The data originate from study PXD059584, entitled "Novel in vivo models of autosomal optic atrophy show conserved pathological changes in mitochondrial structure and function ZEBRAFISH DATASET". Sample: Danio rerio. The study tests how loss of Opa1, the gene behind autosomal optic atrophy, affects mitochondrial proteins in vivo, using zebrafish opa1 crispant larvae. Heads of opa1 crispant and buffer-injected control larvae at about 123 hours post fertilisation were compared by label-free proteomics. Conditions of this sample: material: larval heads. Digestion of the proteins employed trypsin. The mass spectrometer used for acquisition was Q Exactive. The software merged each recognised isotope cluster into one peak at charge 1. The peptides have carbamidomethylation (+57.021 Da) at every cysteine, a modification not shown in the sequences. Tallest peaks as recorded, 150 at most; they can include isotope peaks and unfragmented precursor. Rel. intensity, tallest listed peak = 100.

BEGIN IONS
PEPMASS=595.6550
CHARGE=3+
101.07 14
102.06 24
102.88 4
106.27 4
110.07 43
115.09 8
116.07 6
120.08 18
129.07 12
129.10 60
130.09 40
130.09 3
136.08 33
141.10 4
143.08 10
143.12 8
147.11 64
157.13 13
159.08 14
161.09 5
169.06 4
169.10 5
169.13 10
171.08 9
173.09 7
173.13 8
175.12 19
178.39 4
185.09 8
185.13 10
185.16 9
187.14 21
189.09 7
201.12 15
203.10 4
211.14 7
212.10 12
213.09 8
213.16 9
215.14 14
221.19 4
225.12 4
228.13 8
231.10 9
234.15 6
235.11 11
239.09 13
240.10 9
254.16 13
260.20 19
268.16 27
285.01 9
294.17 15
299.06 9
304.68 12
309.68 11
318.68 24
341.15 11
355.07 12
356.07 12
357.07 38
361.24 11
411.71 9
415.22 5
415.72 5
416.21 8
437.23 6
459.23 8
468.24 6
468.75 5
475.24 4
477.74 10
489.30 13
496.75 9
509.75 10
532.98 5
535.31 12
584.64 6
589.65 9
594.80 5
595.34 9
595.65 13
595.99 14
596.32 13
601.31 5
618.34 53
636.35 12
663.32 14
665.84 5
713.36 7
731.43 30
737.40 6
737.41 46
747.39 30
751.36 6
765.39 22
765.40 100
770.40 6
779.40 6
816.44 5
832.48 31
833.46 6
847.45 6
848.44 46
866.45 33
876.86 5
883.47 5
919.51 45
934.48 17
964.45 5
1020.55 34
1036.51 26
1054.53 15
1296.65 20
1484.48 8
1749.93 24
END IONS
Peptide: HRLQTETSTLEQTIK
Assignment confidence: 0.99
Mass error: +0.2 ppm
Matched intensity: 59%
Bond coverage: 12 of 14
Stretches of unproven order: H1-R2, L3-Q4
Peak annotations:
| m/z | ion |
|---|---|
| 101.07 | Q immonium |
| 102.06 | E immonium |
| 110.07 | H immonium |
| 129.10 | y1-H2O+ |
| 130.09 | y1-NH3+ |
| 147.11 | y1+ |
| 161.09 | TS-CO internal |
| 171.08 | TS-H2O internal |
| 187.14 | TL-CO internal |
| 189.09 | TS internal |
| 203.10 | TE-CO internal |
| 213.09 | TE-H2O internal |
| 215.14 | TL internal |
| 231.10 | TE internal |
| 260.20 | y2+ |
| 268.16 | b4++ |
| 294.17 | b2+ |
| 309.68 | y5++ |
| 318.68 | b5++ |
| 361.24 | y3+ |
| 468.24 | b8-H2O++ |
| 489.30 | y4+ |
| 535.31 | b4+ |
| 589.65 | prec-H2O+++ |
| 595.65 | prec+++ |
| 595.99 | prec+++ isotope |
| 596.32 | prec+++ 2nd isotope |
| 618.34 | y5+ |
| 731.43 | y6+ |
| 737.40 | y13-H2O++ |
| 737.41 | a6+ |
| 747.39 | b6-H2O+ |
| 765.40 | b6+ |
| 832.48 | y7+ |
| 848.44 | b7-H2O+ |
| 866.45 | b7+ |
| 919.51 | y8+ |
| 1020.55 | y9+ |
| 1036.51 | b9-H2O+ |
| 1054.53 | b9+ |
| 1296.65 | b11+ |